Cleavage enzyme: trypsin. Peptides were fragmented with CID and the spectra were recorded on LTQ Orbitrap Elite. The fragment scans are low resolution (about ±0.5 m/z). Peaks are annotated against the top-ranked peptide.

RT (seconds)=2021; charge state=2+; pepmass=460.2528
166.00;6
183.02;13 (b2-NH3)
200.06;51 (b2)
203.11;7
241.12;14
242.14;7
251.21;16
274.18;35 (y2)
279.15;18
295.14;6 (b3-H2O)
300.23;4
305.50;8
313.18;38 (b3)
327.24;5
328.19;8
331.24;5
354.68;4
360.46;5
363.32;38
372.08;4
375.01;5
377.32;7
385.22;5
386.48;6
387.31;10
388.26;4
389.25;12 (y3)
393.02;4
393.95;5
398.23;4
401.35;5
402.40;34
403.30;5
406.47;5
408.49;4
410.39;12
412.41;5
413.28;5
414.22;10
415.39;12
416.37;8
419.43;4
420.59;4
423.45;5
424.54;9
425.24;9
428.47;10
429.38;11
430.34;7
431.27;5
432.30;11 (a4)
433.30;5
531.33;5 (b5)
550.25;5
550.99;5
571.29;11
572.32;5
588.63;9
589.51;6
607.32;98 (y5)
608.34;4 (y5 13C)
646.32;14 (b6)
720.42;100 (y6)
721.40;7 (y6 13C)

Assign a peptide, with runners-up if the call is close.
AQIFADVR
Estimated probability: 0.98

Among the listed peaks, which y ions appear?
y2, y3, y5 and y6.

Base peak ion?
Peak m/z 720.42 -> y6: the last 6 residues (IFADVR), charge 1+.